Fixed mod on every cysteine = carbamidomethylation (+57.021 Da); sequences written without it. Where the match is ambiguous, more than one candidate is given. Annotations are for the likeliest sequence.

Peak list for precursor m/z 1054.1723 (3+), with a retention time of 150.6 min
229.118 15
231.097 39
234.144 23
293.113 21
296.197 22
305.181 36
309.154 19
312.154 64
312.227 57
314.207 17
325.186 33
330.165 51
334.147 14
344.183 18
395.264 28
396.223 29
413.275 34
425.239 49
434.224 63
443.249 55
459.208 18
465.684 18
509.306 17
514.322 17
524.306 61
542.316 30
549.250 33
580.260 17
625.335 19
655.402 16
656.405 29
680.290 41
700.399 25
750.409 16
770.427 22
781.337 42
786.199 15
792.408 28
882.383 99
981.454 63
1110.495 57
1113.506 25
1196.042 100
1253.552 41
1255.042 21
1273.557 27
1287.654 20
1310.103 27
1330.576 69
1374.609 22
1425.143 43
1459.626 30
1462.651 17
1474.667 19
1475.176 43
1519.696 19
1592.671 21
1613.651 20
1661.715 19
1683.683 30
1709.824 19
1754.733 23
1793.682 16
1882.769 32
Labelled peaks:
229.118,internal ID
231.097,internal TE
234.144,y2
293.113,internal YE
296.197,internal IVT-H2O
305.181,y3
312.154,internal VTE-H2O
312.227,b3
314.207,internal IVT
325.186,internal PIN
330.165,internal VTE
344.183,internal TEI
395.264,b4-H2O
396.223,internal PINA
413.275,b4
434.224,y4
443.249,internal IVTE
459.208,internal TEID
509.306,internal PINAL
514.322,a5
524.306,b5-H2O
542.316,b5
549.250,y5
655.402,b6
680.290,y6
770.427,b7
781.337,y7
882.383,y8
981.454,y9
1110.495,y10
1196.042,y22²⁺
1253.552,y23²⁺
1273.557,y11
1310.103,y24²⁺
1330.576,y12
1374.609,y25²⁺
1425.143,y26²⁺
1474.667,y27²⁺
1475.176,y27²⁺ 13C
1683.683,y15
1882.769,y17
Suggested sequence: VIVTEIDPINALQAAMEGYEVTTMDEASK plus a sodium ion in place of a proton (+21.982 Da), site not determined - 90%
From protein: adenosylhomocysteinase (AHCY, A0A671US62); Species: Sparus aurata; Neutral mass: 3159.495 Da

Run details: The origin of the sample is Sparus aurata. The protease used was trypsin. These spectra were measured on Q Exactive.